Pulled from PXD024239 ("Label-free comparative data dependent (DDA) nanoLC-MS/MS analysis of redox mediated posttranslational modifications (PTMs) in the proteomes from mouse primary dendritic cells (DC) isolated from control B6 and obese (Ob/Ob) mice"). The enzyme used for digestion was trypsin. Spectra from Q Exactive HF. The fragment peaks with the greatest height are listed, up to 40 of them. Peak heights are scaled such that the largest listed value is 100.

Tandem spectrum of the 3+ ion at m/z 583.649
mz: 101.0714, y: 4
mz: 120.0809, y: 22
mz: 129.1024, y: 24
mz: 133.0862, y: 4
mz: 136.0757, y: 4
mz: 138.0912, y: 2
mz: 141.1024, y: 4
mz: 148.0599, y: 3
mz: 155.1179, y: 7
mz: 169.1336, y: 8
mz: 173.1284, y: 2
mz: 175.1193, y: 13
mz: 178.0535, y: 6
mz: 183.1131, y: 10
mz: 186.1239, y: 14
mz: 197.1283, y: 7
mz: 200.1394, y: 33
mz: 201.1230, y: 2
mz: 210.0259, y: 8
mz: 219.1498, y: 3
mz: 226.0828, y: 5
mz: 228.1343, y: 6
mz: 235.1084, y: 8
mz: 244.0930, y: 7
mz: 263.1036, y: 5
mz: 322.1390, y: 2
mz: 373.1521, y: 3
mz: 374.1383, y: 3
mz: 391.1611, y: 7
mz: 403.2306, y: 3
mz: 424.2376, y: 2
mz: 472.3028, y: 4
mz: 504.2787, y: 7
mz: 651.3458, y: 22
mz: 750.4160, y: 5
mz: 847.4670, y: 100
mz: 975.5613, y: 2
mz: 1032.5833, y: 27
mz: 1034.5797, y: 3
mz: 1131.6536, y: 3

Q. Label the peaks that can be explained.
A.
mz,ion
101.0714,imm Q
120.0809,imm F
169.1336,int. PV-CO
173.1284,int. TV-CO
175.1193,y1
183.1131,int. TV-H2O
186.1239,int. GK
197.1283,int. PV
200.1394,a2
201.1230,int. TV
228.1343,b2
235.1084,int. DF-CO
244.0930,int. QD
263.1036,int. DF
391.1611,int. QDF
403.2306,y3
424.2376,y7 2+
504.2787,y4
651.3458,y5
750.4160,y6
847.4670,y7
975.5613,y8
1032.5833,y9
1131.6536,y10

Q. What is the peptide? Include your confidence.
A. NLQDFVGKPVFTVER
Probability: 99%

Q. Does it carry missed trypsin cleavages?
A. Zero missed sites.

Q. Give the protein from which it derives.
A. Lon protease homolog, mitochondrial (Lonp1, Q8CGK3), residues 730 to 744.

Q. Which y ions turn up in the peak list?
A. y1, y3, y4, y5, y6, y7, y8, y9 and y10.